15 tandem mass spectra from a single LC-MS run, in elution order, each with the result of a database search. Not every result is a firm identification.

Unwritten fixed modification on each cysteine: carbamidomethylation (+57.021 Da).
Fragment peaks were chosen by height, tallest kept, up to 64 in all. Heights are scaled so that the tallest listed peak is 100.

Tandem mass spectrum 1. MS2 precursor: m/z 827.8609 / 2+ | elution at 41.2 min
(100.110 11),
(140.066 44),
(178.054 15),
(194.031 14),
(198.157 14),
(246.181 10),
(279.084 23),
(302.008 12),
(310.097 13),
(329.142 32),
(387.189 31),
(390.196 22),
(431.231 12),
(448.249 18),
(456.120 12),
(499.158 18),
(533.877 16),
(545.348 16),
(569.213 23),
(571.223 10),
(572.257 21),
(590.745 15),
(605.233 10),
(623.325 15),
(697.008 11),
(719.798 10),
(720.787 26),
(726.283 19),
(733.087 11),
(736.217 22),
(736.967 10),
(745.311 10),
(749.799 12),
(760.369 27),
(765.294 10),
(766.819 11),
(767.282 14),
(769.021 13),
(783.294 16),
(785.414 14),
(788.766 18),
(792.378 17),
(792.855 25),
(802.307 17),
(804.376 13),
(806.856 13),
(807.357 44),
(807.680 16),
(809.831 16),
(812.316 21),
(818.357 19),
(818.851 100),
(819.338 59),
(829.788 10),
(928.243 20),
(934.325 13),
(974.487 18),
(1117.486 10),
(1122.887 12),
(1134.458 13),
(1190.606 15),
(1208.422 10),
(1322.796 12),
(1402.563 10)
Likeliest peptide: unidentified

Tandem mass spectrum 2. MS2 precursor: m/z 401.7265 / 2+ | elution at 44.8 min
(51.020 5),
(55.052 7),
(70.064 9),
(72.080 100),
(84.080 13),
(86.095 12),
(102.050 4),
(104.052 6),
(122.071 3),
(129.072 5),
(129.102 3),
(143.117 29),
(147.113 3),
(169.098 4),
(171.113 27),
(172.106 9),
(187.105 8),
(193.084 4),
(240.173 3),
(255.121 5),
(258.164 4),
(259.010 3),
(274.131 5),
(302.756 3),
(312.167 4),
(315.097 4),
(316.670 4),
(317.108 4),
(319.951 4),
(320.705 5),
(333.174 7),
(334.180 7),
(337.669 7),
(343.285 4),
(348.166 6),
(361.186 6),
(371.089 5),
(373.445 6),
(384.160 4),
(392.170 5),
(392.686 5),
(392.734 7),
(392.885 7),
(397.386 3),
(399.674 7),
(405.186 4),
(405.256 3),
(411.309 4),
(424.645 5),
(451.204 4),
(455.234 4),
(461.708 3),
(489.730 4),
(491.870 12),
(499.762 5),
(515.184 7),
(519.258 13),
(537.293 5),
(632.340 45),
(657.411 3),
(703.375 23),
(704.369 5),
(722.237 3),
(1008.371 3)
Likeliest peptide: VALWGEK
Match confidence: fair
Close rivals: -
What each peak is:
immonium V: 72.080
y(5): 632.340
a(2): 143.117
b(2): 171.113
y(6): 703.375
immonium K-NH3: 84.080
y(4): 519.258
immonium L/I: 86.095
y(3): 333.174
y(5)++: 316.670
y(1)-H2O: 129.102
y(1): 147.113

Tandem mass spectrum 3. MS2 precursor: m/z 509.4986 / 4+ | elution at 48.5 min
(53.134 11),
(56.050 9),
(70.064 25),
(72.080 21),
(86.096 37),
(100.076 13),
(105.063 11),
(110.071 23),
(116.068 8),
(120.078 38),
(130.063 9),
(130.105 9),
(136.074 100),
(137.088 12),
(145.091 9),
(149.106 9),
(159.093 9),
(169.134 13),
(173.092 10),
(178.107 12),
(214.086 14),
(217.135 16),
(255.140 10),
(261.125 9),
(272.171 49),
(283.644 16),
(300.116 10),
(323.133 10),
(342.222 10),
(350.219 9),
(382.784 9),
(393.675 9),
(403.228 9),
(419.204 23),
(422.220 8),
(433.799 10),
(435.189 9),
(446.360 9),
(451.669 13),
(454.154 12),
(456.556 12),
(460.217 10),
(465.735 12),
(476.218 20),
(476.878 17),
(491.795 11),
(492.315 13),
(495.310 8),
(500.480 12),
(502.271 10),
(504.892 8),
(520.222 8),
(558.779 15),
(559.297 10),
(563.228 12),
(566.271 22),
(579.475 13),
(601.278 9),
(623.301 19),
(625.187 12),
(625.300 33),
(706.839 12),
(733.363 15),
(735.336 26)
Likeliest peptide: VLHSNVHYPSDYGFM[Oxidation]PR
Match confidence: good
Close rivals: -
PTMs: oxidation on M15
Formula: C92H131N25O26S
Calculated monoisotopic mass: 2033.9418 Da
Precursor mass error: +11.5 ppm
Share of listed intensity explained: 51%
Bonds covered: 6 of 16
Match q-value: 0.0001
Species: Haloferax mediterranei
Residues the ladder does not order: V1-H3, S4-D11, P16-R17
What each peak is:
immonium Y: 136.074
y(2): 272.171
immonium F: 120.078
immonium L/I: 86.096
b(11)++: 625.300
b(13)++: 735.336
immonium P: 70.064
immonium H: 110.071
y(3): 419.204
y(4): 566.271
immonium V: 72.080
y(5): 623.301
y(4)++: 283.644
b(10)-H2O++: 558.779
b(12)++: 706.839
internal-PSD: 300.116
y(2)-NH3: 255.140
y(5)-CH4SO: 559.297
internal-YP: 261.125
b(3): 350.219

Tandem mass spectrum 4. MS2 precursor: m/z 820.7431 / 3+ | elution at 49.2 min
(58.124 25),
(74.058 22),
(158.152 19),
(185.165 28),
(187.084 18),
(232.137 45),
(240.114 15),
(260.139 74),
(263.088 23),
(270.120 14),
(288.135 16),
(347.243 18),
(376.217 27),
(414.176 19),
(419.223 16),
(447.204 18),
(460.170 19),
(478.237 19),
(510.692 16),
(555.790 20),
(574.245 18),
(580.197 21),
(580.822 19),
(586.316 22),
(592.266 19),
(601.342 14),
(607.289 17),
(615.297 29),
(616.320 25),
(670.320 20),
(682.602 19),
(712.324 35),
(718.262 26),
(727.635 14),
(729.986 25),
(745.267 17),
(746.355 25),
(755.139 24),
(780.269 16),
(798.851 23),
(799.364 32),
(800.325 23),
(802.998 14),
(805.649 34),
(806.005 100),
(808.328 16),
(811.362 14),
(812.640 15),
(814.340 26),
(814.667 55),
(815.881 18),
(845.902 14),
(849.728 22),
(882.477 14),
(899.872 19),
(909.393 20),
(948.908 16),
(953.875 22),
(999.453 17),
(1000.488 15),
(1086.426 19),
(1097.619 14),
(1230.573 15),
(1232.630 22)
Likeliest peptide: LVIHYQQPHDPYAHEALSEGR
Match confidence: tentative
Close rivals: -
What each peak is:
y(2): 232.137
y(18)+++: 712.324
y(11)++: 615.297
a(2): 185.165
b(10)++: 616.320
y(17)++: 999.453
b(7): 882.477

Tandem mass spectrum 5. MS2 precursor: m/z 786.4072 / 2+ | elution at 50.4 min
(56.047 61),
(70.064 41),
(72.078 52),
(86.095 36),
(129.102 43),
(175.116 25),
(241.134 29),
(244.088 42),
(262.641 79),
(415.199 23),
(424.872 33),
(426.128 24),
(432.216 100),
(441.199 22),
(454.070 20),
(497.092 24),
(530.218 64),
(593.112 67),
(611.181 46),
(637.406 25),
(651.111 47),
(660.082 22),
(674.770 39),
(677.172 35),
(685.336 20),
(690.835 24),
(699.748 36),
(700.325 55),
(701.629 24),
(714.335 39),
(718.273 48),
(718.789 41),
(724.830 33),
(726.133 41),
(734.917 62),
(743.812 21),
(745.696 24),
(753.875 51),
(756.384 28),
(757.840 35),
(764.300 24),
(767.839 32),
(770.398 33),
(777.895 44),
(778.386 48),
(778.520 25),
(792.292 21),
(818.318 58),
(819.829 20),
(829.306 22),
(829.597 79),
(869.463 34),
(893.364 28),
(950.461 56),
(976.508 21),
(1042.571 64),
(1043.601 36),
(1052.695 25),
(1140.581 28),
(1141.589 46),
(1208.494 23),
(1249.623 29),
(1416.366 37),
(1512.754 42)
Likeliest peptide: REEDGIVLIDQER
Match confidence: good
Close rivals: -
PTMs: none
Formula: C65H110N20O25
Calculated monoisotopic mass: 1570.7951 Da
Precursor mass error: +3.0 ppm
Share of listed intensity explained: 22%
Bonds covered: 5 of 12
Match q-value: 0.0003
Species: Haloferax mediterranei
Residues the ladder does not order: R1-E3, G5-I6, V7-D10, Q11-E12
What each peak is:
y(3): 432.216
b(4): 530.218
y(9): 1042.571
b(6): 700.325
immonium V: 72.078
precursor-NH3++: 777.895
immonium L/I: 86.095
b(10): 1140.581
y(6)-NH3: 756.384
y(1): 175.116
b(12)-NH3++: 690.835
b(3): 415.199

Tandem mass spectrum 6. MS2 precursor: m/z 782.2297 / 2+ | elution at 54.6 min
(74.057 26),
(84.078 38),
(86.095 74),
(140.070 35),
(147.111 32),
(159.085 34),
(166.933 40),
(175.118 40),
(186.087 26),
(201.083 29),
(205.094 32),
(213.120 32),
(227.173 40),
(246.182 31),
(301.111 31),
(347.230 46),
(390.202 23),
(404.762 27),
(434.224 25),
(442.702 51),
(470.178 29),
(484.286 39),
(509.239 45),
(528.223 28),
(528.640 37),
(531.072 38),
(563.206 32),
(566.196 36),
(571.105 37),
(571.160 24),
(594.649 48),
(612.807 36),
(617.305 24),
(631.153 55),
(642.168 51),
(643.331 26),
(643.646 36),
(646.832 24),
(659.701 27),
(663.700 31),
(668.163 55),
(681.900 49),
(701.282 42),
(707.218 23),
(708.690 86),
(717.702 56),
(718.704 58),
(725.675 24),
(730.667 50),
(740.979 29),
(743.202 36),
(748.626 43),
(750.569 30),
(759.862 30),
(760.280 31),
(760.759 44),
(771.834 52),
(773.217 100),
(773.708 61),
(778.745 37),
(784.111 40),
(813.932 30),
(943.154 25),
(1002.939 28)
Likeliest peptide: none found

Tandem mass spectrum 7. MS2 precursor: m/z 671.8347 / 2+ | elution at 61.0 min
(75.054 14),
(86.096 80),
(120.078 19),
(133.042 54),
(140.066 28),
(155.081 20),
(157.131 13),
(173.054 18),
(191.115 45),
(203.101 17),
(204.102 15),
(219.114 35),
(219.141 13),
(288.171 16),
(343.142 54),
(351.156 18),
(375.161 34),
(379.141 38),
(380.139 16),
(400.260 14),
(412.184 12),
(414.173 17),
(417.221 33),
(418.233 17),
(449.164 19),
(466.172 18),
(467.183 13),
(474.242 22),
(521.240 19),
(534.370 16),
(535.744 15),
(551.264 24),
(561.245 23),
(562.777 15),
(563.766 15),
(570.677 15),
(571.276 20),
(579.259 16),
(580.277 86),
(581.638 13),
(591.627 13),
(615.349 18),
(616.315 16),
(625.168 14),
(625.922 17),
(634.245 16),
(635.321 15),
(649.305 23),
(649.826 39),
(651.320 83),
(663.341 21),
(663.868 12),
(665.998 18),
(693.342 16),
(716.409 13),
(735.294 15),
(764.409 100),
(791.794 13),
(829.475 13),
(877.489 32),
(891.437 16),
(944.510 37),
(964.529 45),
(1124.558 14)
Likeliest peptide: no reliable match

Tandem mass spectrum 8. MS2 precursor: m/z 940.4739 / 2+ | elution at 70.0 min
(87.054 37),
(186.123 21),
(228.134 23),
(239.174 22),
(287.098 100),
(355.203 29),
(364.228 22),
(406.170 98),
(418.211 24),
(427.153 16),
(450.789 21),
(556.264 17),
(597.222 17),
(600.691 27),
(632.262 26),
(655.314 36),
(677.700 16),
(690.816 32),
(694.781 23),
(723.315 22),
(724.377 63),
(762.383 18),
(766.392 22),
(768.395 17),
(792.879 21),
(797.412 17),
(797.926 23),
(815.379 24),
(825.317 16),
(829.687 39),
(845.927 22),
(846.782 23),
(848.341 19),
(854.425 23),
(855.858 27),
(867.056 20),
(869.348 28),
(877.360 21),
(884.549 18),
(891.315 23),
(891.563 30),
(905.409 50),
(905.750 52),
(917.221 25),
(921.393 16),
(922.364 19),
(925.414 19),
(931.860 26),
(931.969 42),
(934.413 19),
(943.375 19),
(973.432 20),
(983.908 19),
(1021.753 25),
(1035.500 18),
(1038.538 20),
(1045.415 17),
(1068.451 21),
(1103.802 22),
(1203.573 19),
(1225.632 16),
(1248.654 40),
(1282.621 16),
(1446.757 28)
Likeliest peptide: GDNFPTPLGNVIGGGEHAK
Match confidence: good
Close rivals: -
PTMs: none
Formula: C82H126N24O27
Calculated monoisotopic mass: 1878.9224 Da
Precursor mass error: +5.8 ppm
Share of listed intensity explained: 29%
Bonds covered: 9 of 18
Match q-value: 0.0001
Species: Haloferax mediterranei
Residues the ladder does not order: G1-D2, P5-T6, P7-L8, G9-V11, G14-E16, H17-K19
What each peak is:
b(3): 287.098
precursor-NH3++: 931.969
y(13): 1248.654
immonium N: 87.054
y(7): 655.314
y(3): 355.203
y(15): 1446.757
b(6): 632.262
y(17)++: 854.425
internal-IGG: 228.134
y(17)-NH3++: 845.927
y(11): 1038.538
y(16)++: 797.412
y(8): 768.395
b(13): 1282.621
b(12): 1225.632

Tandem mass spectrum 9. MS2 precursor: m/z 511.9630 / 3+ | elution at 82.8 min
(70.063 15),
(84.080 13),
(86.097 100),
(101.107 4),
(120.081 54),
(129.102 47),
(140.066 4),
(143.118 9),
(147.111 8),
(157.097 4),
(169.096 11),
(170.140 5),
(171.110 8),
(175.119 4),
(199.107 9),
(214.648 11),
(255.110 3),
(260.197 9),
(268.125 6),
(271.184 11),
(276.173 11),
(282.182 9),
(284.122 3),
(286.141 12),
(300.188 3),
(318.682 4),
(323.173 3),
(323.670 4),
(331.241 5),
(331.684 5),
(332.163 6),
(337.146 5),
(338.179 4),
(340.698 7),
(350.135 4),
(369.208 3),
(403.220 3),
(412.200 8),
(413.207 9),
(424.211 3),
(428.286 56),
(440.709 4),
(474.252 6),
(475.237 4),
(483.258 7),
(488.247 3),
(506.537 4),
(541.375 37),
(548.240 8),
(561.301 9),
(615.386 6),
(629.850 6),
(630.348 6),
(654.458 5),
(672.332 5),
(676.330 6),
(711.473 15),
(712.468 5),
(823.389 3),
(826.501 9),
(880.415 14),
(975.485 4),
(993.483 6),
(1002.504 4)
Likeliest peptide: FKPTSFDGIIPALK
Match confidence: firm
Close rivals: -
PTMs: none
Formula: C74H116N16O19
Calculated monoisotopic mass: 1532.8603 Da
Precursor mass error: +4.5 ppm
Share of listed intensity explained: 75%
Bonds covered: 10 of 13
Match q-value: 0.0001
Residues the ladder does not order: F1-K2, P3-S5
What each peak is:
immonium L/I: 86.097
y(4): 428.286
immonium F: 120.081
y(1)-H2O: 129.102
y(5): 541.375
y(7): 711.473
immonium P: 70.063
b(8): 880.415
immonium K-NH3: 84.080
internal-PTS: 286.141
b(2): 276.173
y(5)++: 271.184
y(4)++: 214.648
internal-PA: 169.096
internal-PT: 199.107
y(8): 826.501
y(2): 260.197
b(5): 561.301
internal-IPA: 282.182
b(7)++: 412.200
y(1): 147.111
y(12)++ isotope: 630.348
y(12)++: 629.850
y(3): 331.241
y(6): 654.458
b(8)++: 440.709
b(9)-H2O: 975.485
immonium K: 101.107
internal-SFD: 350.135
b(9)-H2O++: 488.247
b(7): 823.389

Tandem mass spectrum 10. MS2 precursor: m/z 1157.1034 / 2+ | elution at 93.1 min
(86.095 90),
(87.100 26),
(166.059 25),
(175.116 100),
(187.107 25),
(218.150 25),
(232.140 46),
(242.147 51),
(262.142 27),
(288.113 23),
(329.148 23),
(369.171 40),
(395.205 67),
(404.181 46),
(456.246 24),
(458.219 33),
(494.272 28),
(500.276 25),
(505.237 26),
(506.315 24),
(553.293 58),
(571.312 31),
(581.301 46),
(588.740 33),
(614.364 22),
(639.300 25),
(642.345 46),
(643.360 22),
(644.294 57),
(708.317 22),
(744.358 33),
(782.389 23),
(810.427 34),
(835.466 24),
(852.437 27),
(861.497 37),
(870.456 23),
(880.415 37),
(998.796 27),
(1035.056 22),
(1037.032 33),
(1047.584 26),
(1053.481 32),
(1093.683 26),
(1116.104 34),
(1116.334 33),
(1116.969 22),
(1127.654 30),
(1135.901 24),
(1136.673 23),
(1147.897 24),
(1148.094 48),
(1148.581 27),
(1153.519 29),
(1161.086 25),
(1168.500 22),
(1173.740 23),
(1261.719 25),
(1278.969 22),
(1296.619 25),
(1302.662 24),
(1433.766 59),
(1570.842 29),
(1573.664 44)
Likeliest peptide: IQTDADVHGDTISVNLQALFR
Match confidence: firm
Close rivals: -
PTMs: none
Formula: C100H161N29O34
Calculated monoisotopic mass: 2312.1761 Da
Precursor mass error: +7.0 ppm
Share of listed intensity explained: 33%
Bonds covered: 11 of 20
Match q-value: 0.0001
Species: Haloferax mediterranei
Residues the ladder does not order: I1-Q2, T3-D4, A5-D6, G9-D10, S13-V14, N15-Q17, A18-F20
What each peak is:
y(1): 175.116
immonium L/I: 86.095
y(13): 1433.766
b(6): 644.294
b(2): 242.147
precursor-H2O++: 1148.094
y(7): 861.497
b(8): 880.415
b(4): 458.219
y(14): 1570.842
b(11): 1153.519
precursor-NH3++: 1148.581
y(9): 1047.584
y(11): 1261.719
y(15)++: 835.466
y(4): 506.315
Probable second peptide in the scan: SLLDAAAVEFEDEDEVSVYGR, charge 2, m/z 1157.55; its peaks: y(2) 232.140, y(3) 395.205, y(4) 494.272, b(6) 571.312, y(5) 581.301, b(7) 642.345, b(9) 870.456, y(9) 1053.481, y(13) 1573.664

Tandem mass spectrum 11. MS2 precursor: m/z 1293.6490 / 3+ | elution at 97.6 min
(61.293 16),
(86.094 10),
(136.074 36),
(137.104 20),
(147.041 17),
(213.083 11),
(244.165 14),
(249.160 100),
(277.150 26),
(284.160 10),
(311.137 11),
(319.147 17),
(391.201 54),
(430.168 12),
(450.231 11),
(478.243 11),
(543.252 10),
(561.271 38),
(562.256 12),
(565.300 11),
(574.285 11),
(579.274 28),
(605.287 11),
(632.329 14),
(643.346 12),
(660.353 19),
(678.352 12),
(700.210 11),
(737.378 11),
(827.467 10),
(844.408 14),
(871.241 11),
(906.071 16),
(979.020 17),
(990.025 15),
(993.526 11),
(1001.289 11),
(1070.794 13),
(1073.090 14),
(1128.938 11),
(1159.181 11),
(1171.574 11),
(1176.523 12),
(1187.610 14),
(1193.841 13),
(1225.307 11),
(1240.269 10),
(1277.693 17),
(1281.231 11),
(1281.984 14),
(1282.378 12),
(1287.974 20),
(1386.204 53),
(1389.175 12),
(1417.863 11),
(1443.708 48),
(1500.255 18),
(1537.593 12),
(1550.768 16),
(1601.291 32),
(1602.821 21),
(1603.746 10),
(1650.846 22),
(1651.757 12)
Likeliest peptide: YINSTVTTLDPVAMTDEASNHVVTNIHQALVHYPK
Match confidence: good
Close rivals: -
PTMs: none
Formula: C171H268N46O55S
Calculated monoisotopic mass: 3877.9309 Da
Precursor mass error: -1.5 ppm
Share of listed intensity explained: 55%
Bonds covered: 13 of 34
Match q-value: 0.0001
Species: Haloferax mediterranei
Residues the ladder does not order: Y1-I2, S4-T5, P11-A18, S19-T24, N25-Q28, A29-L30, V31-Y33, P34-K35
What each peak is:
a(2): 249.160
b(3): 391.201
y(25)++: 1386.204
y(26)++: 1443.708
b(5)-H2O: 561.271
immonium Y: 136.074
y(29)++: 1601.291
b(5): 579.274
b(2): 277.150
y(30)++: 1650.846
precursor-NH3+++: 1287.974
y(11)++: 660.353
y(27)++: 1500.255
y(17)++: 979.020
y(28)++: 1550.768
y(2): 244.165
b(11)-H2O: 1187.610
y(5): 643.346
b(6): 678.352
b(5)-NH3: 562.256
b(22)-H2O++: 1171.574
b(9): 993.526
y(7): 827.467
immonium L/I: 86.094

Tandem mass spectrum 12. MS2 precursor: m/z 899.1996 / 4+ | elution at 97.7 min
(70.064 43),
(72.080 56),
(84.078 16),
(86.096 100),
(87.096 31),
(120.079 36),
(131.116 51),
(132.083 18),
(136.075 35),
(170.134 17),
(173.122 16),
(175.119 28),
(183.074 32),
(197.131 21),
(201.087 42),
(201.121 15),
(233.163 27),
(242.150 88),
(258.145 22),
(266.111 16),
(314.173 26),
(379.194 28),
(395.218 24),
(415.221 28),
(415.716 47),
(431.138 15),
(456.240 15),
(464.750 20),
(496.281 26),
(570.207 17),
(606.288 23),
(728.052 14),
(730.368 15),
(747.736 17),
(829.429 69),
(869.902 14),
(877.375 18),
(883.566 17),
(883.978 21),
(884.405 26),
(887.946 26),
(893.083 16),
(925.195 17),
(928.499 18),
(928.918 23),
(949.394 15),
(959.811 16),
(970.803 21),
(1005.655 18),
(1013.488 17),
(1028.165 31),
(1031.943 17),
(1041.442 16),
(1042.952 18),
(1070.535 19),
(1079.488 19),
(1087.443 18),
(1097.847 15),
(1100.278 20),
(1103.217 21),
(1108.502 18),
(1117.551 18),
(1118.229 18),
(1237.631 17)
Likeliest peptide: no peptide assigned

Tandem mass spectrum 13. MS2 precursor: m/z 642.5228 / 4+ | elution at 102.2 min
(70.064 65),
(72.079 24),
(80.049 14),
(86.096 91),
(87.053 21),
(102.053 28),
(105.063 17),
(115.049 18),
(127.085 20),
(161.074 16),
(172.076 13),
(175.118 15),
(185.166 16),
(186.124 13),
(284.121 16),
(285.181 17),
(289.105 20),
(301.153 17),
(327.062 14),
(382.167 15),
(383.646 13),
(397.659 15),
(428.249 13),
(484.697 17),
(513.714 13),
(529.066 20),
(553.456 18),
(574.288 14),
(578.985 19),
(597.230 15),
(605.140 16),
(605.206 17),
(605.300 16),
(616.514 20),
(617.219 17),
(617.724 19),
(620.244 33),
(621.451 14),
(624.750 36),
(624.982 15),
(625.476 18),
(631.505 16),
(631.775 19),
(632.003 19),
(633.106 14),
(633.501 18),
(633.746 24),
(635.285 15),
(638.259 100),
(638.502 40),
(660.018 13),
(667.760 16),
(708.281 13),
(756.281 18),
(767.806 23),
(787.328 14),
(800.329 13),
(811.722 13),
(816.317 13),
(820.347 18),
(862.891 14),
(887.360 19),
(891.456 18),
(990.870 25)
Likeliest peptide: no reliable match

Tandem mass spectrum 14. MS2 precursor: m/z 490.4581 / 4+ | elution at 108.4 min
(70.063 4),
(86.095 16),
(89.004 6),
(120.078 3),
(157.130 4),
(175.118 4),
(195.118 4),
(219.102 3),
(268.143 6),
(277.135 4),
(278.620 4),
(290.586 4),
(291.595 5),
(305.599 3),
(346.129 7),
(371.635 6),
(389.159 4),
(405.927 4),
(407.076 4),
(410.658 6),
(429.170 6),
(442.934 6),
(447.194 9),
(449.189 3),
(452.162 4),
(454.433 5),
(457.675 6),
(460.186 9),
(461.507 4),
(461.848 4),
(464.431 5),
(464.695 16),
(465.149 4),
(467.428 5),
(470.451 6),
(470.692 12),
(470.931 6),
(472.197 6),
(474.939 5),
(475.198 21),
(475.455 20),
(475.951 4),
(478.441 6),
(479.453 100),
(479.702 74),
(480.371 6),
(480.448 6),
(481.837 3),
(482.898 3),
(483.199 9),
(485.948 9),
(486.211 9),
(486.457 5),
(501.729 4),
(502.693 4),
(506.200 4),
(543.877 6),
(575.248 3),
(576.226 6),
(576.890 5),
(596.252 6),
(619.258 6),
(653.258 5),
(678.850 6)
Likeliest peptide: not identified

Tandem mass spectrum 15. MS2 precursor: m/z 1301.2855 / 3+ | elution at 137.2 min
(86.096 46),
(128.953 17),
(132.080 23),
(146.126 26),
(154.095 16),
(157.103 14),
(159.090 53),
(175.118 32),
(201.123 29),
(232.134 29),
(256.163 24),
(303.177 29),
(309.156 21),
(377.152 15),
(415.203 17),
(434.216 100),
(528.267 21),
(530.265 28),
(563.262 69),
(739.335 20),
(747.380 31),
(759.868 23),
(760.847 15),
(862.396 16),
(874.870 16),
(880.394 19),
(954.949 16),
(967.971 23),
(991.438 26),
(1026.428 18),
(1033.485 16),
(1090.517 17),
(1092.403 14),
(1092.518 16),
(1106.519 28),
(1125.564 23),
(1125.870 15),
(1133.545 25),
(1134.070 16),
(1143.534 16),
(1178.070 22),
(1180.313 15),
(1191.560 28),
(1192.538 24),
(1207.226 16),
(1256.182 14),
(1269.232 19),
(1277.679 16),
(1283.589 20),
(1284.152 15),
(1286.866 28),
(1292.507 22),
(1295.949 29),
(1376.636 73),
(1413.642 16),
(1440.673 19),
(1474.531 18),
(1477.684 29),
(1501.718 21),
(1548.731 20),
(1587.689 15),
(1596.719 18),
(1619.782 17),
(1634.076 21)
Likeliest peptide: DIWLNSANEAFKEVMGTSAFAAATGQTVEDALEMQR
Match confidence: good
Close rivals: -
PTMs: none
Formula: C168H261N45O58S2
Calculated monoisotopic mass: 3900.8299 Da
Precursor mass error: +1.2 ppm
Share of listed intensity explained: 49%
Bonds covered: 17 of 35
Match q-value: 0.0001
Species: Haloferax mediterranei
Residues the ladder does not order: D1-W3, L4-E13, V14-S18, A19-F20, G25-Q26, A31-L32
What each peak is:
y(3): 434.216
y(12): 1376.636
y(4): 563.262
immonium W: 159.090
immonium L/I: 86.096
y(1): 175.118
y(6): 747.380
y(13): 1477.684
a(2): 201.123
y(2): 303.177
y(10): 1191.560
b(20)++: 1106.519
y(8): 991.438
b(21)-NH3++: 1133.545
b(13)++: 759.868
b(13)-NH3: 1501.718
y(14): 1548.731
b(25)-NH3++: 1283.589
y(9): 1090.517
b(3): 415.203
y(15): 1619.782
y(18)++: 954.949
y(7): 862.396

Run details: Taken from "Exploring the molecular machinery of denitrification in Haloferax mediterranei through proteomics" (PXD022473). Sample species: Haloferax mediterranei ATCC 33500. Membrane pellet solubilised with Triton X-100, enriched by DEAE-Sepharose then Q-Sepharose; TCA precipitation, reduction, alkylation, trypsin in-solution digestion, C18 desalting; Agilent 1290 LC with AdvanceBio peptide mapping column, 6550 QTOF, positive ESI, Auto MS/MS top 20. Recorded for this sample: strain: R-4 (ATCC 33500); material: membrane fraction (detergent micelles); genotype: wild type; treatment: anaerobic with 50 mM nitrate (denitrifying); time: 6 days anaerobic incubation; medium: 20% salt water with 0.5% yeast extract; extract: Triton X-100 solubilised membrane proteins; method: reversed-phase peptide LC, positive ESI QTOF, Auto MS/MS. The digestion used trypsin. Fragmentation by CID.